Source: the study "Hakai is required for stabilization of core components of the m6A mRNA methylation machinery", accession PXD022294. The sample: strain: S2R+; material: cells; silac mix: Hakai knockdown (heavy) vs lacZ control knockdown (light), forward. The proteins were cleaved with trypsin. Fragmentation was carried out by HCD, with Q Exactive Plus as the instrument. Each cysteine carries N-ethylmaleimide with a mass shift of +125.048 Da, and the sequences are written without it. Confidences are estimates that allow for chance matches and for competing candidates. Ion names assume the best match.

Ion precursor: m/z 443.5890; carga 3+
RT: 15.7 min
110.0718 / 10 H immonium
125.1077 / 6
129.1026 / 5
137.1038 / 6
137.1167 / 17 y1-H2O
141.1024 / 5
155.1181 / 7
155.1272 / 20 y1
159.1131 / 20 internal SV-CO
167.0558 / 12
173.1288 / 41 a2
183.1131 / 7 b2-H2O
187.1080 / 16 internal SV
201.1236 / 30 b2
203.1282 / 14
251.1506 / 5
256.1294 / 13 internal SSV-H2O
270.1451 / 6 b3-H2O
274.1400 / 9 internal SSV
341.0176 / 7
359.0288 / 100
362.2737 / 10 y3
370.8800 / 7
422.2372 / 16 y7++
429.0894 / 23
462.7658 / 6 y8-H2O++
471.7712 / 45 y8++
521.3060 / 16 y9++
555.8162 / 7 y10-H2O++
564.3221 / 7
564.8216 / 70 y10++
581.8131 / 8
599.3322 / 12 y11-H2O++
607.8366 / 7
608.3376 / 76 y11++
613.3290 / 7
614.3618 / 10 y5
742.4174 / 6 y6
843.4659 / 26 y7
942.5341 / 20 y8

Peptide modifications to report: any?
Yes, the peptide is modified: a heavy SILAC label on K11 and a heavy SILAC label on K12.

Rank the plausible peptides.
* LSSVVTQHDAK[Label:13C(6)15N(2)]K[Label:13C(6)15N(2)], probability 0.99